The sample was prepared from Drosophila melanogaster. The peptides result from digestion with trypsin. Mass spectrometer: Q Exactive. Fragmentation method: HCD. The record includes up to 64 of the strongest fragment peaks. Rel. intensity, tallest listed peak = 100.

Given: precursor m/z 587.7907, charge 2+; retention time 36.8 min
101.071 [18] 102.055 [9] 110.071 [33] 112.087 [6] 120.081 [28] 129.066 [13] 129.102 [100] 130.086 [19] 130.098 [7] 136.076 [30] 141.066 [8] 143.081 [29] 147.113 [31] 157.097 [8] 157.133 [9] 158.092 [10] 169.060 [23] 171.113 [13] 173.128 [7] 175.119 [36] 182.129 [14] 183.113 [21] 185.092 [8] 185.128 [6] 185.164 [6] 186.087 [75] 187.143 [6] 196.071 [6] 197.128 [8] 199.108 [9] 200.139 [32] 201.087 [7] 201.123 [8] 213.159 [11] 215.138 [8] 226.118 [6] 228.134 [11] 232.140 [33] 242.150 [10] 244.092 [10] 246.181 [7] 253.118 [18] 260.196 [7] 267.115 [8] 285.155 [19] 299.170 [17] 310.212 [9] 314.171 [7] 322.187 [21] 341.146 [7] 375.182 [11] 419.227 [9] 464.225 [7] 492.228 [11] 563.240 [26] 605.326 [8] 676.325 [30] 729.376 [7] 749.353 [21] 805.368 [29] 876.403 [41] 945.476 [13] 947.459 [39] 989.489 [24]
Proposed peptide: GQLAELSEDGR (99%)
Modifications: none
Chemical formula: C47H79N15O20
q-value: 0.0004
Protein: LD45836p (Vps37B, Q9VN88)
Protein positions: 72-82
Organism: Drosophila melanogaster
Ions assigned: y1 at 175.12; y2 at 232.14; y5 at 563.24; y6 at 676.33; y7 at 805.37; y8 at 876.40; y9 at 989.49; b2 at 186.09; b3 at 299.17; b2-NH3 at 169.06; a2 at 158.09; int(LAE) at 314.17; immonium Q at 101.07; immonium E at 102.06; immonium R-NH3 at 112.09